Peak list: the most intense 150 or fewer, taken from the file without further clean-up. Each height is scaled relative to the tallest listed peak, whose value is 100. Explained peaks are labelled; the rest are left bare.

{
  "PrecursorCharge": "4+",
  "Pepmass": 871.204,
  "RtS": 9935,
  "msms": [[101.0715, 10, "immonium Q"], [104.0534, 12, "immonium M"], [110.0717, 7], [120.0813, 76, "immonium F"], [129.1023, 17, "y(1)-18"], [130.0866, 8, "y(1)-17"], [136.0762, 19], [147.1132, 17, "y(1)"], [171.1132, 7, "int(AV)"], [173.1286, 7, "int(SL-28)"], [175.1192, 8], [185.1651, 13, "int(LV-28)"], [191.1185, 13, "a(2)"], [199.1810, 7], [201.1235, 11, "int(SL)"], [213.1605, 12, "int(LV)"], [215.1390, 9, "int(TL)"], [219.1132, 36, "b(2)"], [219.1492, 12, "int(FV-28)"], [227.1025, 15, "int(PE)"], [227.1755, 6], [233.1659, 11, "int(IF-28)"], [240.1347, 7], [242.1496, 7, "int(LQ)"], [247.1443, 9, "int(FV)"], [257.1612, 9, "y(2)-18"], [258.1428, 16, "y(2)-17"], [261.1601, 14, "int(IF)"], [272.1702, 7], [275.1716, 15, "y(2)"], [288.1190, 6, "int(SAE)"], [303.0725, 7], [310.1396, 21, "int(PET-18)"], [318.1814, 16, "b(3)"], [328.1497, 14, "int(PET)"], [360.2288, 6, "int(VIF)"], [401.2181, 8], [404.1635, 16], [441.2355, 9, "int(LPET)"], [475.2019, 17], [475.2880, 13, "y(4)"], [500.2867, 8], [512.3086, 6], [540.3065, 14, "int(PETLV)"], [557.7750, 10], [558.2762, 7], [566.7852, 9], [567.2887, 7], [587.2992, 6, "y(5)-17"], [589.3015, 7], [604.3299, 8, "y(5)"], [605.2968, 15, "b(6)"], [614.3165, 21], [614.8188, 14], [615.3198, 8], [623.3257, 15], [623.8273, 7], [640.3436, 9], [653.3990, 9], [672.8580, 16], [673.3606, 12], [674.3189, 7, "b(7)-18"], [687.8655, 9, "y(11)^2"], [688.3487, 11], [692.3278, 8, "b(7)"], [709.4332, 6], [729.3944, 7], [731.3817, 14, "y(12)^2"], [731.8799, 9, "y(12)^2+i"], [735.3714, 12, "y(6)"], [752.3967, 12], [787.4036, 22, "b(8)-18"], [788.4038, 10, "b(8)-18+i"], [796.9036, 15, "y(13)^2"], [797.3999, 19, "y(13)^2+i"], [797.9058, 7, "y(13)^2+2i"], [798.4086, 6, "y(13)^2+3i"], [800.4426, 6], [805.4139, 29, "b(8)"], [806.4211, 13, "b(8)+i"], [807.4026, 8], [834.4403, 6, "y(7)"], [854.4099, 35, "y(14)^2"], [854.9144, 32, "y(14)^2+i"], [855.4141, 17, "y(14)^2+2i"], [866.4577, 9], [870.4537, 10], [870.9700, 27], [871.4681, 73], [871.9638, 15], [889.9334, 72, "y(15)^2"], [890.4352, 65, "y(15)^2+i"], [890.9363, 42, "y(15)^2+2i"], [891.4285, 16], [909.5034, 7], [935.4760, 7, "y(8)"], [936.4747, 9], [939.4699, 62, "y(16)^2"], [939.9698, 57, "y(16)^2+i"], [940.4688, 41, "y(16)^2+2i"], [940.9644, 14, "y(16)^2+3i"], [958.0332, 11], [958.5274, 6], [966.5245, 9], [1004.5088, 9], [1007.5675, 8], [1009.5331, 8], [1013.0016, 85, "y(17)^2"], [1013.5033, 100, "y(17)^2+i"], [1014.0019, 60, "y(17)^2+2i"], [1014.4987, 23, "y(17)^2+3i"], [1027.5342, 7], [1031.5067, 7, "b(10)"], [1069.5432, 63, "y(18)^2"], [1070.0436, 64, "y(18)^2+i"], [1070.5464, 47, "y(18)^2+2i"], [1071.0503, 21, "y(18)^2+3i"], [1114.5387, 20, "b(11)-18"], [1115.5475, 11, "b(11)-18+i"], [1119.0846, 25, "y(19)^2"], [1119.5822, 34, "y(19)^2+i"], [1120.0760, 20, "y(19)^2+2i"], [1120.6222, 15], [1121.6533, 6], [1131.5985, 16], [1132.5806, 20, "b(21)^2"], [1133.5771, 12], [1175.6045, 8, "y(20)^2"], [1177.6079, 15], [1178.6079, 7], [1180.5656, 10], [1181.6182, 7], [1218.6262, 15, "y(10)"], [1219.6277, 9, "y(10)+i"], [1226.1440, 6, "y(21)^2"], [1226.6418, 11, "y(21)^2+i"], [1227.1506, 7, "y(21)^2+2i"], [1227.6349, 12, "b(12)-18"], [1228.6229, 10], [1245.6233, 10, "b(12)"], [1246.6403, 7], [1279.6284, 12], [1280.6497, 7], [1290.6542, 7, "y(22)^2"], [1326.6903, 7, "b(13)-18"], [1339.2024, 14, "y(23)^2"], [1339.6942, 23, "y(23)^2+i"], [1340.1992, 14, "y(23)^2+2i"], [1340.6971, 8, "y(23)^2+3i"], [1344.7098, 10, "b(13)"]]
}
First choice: FAVSAESLPETLVIFVADMSRPWTVMESLQK
Confidence: 99%
Next best: none in contention
Modifications: none; Molecular formula: C158H249N37O47S2; Cleavages seen: 25 of 30; Protein: Cytoplasmic dynein 1 light intermediate chain 2 (DYNC1LI2, O43237); Species: Homo sapiens; Measured neutral mass: 3480.787 Da; Residues the ladder does not order: F1-A2, S4-E6, P22-W23, S28-L29

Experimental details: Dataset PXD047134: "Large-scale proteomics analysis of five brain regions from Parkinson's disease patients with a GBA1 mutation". Material from Homo sapiens was analysed. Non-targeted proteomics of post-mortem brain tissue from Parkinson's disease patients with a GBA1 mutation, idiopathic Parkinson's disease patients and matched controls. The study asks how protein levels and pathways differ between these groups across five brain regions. The sample: material: brain tissue; clinical group: idiopathic Parkinson's disease. Cleavage enzyme: trypsin. For these measurements the instrument was Q Exactive HF and fragmentation was done by HCD.